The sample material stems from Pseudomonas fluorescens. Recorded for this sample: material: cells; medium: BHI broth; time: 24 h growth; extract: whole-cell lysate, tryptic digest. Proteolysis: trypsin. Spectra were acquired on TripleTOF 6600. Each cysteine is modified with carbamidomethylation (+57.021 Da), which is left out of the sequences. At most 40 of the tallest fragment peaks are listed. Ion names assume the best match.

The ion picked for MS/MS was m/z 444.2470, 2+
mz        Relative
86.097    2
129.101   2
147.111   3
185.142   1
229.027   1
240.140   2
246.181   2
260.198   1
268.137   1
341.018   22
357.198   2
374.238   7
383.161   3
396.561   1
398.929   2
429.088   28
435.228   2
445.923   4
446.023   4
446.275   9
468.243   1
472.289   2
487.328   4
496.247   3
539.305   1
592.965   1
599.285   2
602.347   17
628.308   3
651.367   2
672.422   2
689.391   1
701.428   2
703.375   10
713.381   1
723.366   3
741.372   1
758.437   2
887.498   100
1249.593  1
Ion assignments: 147.111 is y1, 246.181 is y2, 374.238 is y3, 487.328 is y4, 602.347 is y5, 701.428 is y6, 758.437 is y7, 741.372 is b7, 129.101 is y1-H2O, 383.161 is b4-H2O, 496.247 is b5-H2O, 723.366 is b7-H2O, 713.381 is a7, 86.097 is imm(L/I)
Potential peptides: {"EGVDLQVK": "99%"}
PTMs: none
Elemental formula: C38H66N10O14
Precursor mass error: +3.9 ppm
Cleavages seen: 7 of 7
Precursor neutral mass: 886.479 Da